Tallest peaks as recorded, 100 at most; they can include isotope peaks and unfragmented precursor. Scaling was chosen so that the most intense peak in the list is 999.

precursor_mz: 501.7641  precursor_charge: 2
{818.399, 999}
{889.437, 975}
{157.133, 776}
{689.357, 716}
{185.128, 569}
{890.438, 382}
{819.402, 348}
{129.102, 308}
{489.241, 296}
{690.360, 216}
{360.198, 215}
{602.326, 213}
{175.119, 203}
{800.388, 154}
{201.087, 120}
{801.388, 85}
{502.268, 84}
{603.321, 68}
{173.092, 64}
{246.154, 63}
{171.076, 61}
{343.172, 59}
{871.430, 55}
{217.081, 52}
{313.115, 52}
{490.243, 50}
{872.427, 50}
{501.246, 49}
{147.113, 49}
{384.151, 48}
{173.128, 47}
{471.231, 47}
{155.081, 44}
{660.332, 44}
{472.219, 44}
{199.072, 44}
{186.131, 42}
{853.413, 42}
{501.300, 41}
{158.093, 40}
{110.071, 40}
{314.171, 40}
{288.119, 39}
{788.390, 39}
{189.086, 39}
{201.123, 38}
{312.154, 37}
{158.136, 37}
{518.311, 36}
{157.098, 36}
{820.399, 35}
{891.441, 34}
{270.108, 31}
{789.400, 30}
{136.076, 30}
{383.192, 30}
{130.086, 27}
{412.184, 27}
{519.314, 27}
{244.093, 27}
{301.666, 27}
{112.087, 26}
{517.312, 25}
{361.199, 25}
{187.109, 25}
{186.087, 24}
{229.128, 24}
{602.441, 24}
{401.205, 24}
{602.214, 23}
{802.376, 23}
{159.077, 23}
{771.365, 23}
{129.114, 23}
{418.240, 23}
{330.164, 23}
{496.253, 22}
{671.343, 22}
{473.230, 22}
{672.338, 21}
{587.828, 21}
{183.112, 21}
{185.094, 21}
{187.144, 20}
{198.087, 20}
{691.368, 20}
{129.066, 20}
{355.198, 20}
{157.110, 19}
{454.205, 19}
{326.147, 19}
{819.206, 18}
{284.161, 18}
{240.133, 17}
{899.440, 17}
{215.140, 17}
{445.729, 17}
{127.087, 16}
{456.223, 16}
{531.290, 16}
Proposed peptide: IAESLENAR
Confidence: 99%
Modifications: none | Chemical formula: C41H71N13O16 | Calculated monoisotopic mass: 1001.5142 Da | Precursor mass error: -0.5 ppm | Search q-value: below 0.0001 | Protein match: Chromosome partition protein Smc (smc, Q1LNG7) | Location: 837-845 | Species: Cupriavidus metallidurans | Precursor neutral mass: 1001.514 Da | Stretches of unproven order: none
Peak labels: 818.399 (y7) | 889.437 (y8) | 157.133 (a2) | 689.357 (y6) | 185.128 (b2) | 890.438 (y8 iso1) | 819.402 (y7 iso1) | 489.241 (y4) | 690.360 (y6 iso1) | 360.198 (y3) | 602.326 (y5) | 175.119 (y1) | 800.388 (y7-H2O) | 201.087 (internal AE) | 801.388 (y7-H2O iso1) | 173.092 (internal AE-CO) | 246.154 (y2) | 343.172 (y3-NH3) | 871.430 (y8-H2O) | 217.081 (internal ES) | 490.243 (y4 iso1) | 872.427 (y8-H2O iso1) | 173.128 (internal SL-CO) | 471.231 (y4-H2O) | 472.219 (y4-NH3) | 199.072 (internal ES-H2O) | 186.131 (b2 iso1) | 158.093 (y1-NH3) | 314.171 (b3) | 288.119 (internal AES) | 189.086 (internal ES-CO) | 201.123 (internal SL) | 312.154 (internal ESL-H2O) | 158.136 (a2 iso1) | 820.399 (y7 iso2) | 891.441 (y8 iso2) | 270.108 (internal AES-H2O) | 383.192 (b4-H2O) | 244.093 (internal EN) | 301.666 (y5^2) | 112.087 (immonium R-NH3) | 361.199 (y3 iso1) | 186.087 (internal NA) | 229.128 (y2-NH3) | 401.205 (b4) | 129.114 (immonium R) | 330.164 (internal ESL) | 671.343 (y6-H2O) | 183.112 (internal SL-H2O) | 691.368 (y6 iso2)

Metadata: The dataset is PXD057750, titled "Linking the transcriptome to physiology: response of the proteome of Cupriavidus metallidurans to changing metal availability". Organism: Cupriavidus metallidurans CH34. Recorded for this sample: medium: Tris-buffered mineral salt medium with sodium gluconate. Enzyme: trypsin. Peptides were fragmented with HCD and the spectra were recorded on Orbitrap Exploris 480.